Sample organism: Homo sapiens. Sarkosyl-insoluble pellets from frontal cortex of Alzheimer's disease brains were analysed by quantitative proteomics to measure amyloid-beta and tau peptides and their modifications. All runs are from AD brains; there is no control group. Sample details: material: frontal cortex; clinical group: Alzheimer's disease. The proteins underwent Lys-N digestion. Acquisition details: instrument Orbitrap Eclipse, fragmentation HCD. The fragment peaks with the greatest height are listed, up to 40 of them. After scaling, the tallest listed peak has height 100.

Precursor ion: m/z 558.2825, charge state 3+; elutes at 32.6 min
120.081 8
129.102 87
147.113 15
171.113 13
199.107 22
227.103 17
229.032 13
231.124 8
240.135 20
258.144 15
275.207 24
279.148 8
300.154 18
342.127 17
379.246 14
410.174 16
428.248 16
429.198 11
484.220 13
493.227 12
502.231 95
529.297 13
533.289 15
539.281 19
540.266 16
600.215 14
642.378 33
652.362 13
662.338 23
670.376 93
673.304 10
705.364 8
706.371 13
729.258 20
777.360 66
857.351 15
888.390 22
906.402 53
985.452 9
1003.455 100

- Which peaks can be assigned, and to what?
    147.113 y1+
  275.207 y2+
  533.289 y4+
  662.338 y5+
  777.360 y6+
  906.402 y7+
  1003.455 y8+
  502.231 y8++
  258.144 b2+
  428.248 b4+
  279.148 b5++
  670.376 b6+
  129.102 y1-H2O+
  888.390 y7-H2O+
  985.452 y8-H2O+
  493.227 y8-H2O++
  240.135 b2-H2O+
  539.281 b5-H2O+
  540.266 b5-NH3+
  652.362 b6-H2O+
  642.378 a6+
  171.113 int. GL
  199.107 int. PE-CO
  227.103 int. PE
  300.154 int. EGL
  342.127 int. PED
  429.198 int. EGLE
  600.215 int. PEDEE
  729.258 int. PEDEEE

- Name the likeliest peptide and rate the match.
  KEGLELPEDEEEKK
Estimated probability: 99%

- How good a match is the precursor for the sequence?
  Since the calculated m/z is 558.2807, the error works out to +3.2 ppm.